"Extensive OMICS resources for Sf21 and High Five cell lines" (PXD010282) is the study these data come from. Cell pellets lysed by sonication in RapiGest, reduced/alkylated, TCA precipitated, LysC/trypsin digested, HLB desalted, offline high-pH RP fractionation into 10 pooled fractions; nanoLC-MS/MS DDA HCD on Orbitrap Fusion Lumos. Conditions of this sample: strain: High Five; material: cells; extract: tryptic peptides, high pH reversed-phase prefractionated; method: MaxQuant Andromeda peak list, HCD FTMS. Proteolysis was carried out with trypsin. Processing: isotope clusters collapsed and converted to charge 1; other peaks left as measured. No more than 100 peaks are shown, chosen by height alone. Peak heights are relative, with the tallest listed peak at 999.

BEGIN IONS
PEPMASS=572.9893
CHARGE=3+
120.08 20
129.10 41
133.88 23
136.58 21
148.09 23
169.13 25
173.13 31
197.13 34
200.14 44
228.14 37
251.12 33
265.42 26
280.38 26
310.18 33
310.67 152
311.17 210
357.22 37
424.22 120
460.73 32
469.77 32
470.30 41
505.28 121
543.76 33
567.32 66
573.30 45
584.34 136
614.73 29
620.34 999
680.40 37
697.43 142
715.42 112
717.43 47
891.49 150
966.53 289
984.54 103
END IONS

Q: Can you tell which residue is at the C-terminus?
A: It is lysine (K).

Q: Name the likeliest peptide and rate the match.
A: {"KDLLNLEGTIPVNYK": 0.99}

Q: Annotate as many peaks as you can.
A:
129.10 → y1-H2O
169.13 → int PV-CO
197.13 → int PV
200.14 → int LN-CO
228.14 → int LN
310.18 → y2
310.67 → y5^2+
311.17 → int PVN
357.22 → b3
424.22 → y3
470.30 → b4
505.28 → y4-H2O
567.32 → y10^2+
584.34 → b5
620.34 → y5
680.40 → b6-NH3
697.43 → b6
891.49 → y8
966.53 → b9-H2O
984.54 → b9

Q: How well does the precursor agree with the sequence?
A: Computed m/z 572.9892, giving +0.2 ppm error.